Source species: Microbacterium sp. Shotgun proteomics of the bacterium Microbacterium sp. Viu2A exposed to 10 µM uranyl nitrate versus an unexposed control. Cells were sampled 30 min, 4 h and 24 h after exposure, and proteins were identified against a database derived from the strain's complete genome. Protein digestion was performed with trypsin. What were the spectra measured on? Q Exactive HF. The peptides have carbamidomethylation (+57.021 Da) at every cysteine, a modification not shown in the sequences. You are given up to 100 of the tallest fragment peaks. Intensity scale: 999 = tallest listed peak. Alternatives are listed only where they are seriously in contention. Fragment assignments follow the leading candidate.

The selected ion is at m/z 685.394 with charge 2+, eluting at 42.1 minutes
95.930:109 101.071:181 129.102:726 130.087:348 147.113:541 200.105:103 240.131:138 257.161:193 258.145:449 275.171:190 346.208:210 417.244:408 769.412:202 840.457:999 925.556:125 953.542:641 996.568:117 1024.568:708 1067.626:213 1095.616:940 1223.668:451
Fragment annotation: 147.113: y1 +K | 275.171: y2 +Q | 346.208: y3 +A | 417.244: y4 +A | 769.412: b7 | 840.457: b8 +A | 953.542: b9 +I | 1024.568: b10 +A | 1095.616: b11 +A | 1223.668: b12 +Q | 129.102: y1-H2O | 130.087: y1-NH3 | 257.161: y2-H2O | 258.145: y2-NH3 | 101.071: imm. Q
Leading candidate: LVRAEAEAIAAQK (0.99)
Matched intensity: 90%; Protein: Small ribosomal subunit protein uS5 (rpsE, A0A4Y4B1K9); Neutral mass: 1368.773 Da